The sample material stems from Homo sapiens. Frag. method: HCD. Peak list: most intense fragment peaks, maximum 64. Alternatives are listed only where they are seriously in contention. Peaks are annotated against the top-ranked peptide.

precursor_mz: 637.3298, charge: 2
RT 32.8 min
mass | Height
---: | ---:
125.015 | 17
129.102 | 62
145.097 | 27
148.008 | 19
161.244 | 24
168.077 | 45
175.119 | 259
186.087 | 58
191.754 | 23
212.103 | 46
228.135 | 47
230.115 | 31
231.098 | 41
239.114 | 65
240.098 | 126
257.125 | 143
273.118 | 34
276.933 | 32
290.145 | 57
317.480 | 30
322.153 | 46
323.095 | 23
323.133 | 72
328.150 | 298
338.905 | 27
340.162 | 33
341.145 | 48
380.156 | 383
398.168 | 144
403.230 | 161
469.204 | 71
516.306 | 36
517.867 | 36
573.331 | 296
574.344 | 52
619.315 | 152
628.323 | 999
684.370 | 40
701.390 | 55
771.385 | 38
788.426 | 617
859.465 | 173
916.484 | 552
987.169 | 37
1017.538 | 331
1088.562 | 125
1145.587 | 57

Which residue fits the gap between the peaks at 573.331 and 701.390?
Gap of 128.059 observed, consistent with residue mass 128.059 for glutamine (Q).

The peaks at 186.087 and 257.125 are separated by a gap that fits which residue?
The observed gap, 71.038, agrees with the residue mass of alanine (A), 71.037.

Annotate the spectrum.
175.119,y1 +R
290.145,y2 +D
403.230,y3 +L
516.306,y4 +L
573.331,y5 +G
701.390,y6 +Q
788.426,y7 +S
859.465,y8 +A
916.484,y9 +G
1017.538,y10 +T
1088.562,y11 +A
1145.587,y12 +G
186.087,b2 +QG
257.125,b3 +A
273.118,y2-NH3
684.370,y6-NH3
168.077,b2-H2O
239.114,b3-H2O
240.098,b3-NH3
340.162,b4-H2O
341.145,b4-NH3
398.168,b5-NH3
469.204,b6-NH3
628.323,precursor-H2O^2
212.103,internal GAT-H2O
230.115,internal GAT

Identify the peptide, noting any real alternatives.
{"QGATGASQGLLDR": 0.99}

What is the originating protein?
Syndecan-1 (SDC1, P18827), residues 237 to 249.